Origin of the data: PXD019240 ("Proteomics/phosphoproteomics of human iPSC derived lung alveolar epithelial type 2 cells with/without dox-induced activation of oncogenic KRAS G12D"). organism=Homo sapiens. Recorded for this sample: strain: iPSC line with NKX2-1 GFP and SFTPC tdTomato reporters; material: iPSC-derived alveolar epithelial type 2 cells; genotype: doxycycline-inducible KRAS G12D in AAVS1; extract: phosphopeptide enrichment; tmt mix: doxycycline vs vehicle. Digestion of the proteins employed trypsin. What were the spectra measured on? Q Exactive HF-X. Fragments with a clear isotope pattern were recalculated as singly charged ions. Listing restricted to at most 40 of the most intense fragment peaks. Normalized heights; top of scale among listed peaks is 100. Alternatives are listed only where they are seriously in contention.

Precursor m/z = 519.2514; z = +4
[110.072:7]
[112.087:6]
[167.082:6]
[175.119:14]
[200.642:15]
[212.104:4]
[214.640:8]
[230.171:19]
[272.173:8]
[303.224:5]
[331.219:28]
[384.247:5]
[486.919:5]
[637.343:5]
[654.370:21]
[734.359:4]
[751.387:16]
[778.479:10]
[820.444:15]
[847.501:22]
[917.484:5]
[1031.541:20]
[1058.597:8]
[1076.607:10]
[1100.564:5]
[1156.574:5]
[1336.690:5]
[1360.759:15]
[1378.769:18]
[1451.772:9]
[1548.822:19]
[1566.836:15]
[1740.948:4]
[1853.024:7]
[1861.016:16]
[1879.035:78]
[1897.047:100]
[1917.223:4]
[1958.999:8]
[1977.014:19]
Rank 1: [TMT6plex]-TPPPRS[Phospho]PNPS[Phospho]PERPR
Certainty: 0.99
Mods: a TMT 6/10/11-plex tag on the N-terminus, phosphorylation on S6 and phosphorylation on S10
Elemental formula: C80[13C]4H139N26[15N]O30P2
Error: +0.2 ppm
Intensity explained: 33%
Backbone bonds with an ion: 7 of 14
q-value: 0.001
Source protein: Centrosomal protein of 89 kDa (CEP89, Q96ST8)
Organism: Homo sapiens
Precursor neutral mass: 2072.976 Da
Stretches of unproven order: P2-R5, S6-N8, P9-S10, P11-E12
Assignments: imm(R-NH3) at 112.087, y1 at 175.119, y3^2+ at 214.640, whole tag at 230.171, y2 at 272.173, a1 at 303.224, b1 at 331.219, y5-NH3 at 637.343, y5 at 654.370, b5 at 778.479, y7-H3PO4 at 820.444, b6-H3PO4 at 847.501, y9-H3PO4 at 1031.541, b8-H3PO4 at 1058.597, b8 at 1156.574